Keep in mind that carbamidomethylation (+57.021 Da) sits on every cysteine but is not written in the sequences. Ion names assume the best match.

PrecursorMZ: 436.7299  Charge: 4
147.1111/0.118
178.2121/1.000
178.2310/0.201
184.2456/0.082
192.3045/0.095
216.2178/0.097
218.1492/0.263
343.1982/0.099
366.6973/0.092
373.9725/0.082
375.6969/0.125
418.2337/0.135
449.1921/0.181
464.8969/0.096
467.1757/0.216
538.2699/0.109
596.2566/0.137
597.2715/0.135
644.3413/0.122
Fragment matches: y2 at 218.1492, y4 at 418.2337, y10^2 at 644.3413, y1 at 147.1111
Best hit: IQSQNDREK[GG]LAEAK
Confidence: 90%
PTMs: a diglycine remnant of ubiquitin on K9 | Theoretical neutral mass: 1742.8911 Da | Error: -0.4 ppm | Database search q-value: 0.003 | From protein: Leucine--tRNA ligase, cytoplasmic (LARS1, Q9P2J5) | Position in protein: 451-464

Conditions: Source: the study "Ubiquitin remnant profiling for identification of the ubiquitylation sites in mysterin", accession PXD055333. The sample was obtained from Homo sapiens. Recorded for this sample: strain: HEK293T; material: cells; genotype: mysterin wild type overexpression; extract: K-ε-GG ubiquitin remnant peptide enrichment. Proteolysis was carried out with trypsin. The instrument was Orbitrap Fusion Lumos, and the fragmentation method was HCD.